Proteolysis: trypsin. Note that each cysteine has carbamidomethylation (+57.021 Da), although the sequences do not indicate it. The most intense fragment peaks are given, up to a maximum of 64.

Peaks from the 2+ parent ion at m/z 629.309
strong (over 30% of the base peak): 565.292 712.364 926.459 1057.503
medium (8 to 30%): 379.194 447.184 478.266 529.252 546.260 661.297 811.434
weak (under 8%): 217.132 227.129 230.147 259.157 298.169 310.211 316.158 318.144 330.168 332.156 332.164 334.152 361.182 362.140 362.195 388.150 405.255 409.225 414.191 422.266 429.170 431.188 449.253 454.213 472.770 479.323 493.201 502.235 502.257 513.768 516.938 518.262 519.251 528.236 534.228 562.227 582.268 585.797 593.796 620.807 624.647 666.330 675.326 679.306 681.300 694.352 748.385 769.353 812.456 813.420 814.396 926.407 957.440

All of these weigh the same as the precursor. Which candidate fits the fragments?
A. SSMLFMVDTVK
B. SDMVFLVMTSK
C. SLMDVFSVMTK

Result: C, SLMDVFSVMTK. Series b and y, matched ions: 1 for A, 2 for B and 12 for C.

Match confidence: confident
Annotation:
y2-H2O 230.15
int SVM 318.14
b3 332.16
y3-H2O 361.18
y3 379.19
b4-H2O 429.17
b4 447.18
y4 478.27
a5 518.26
b5-H2O 528.24
y9^2+ 529.25
b5 546.26
y5 565.29
y10^2+ 585.80
parent-NH3^2+ 620.81
b6-H2O 675.33
y6-H2O 694.35
y6 712.36
y7 811.43
y8 926.46
y9 1057.50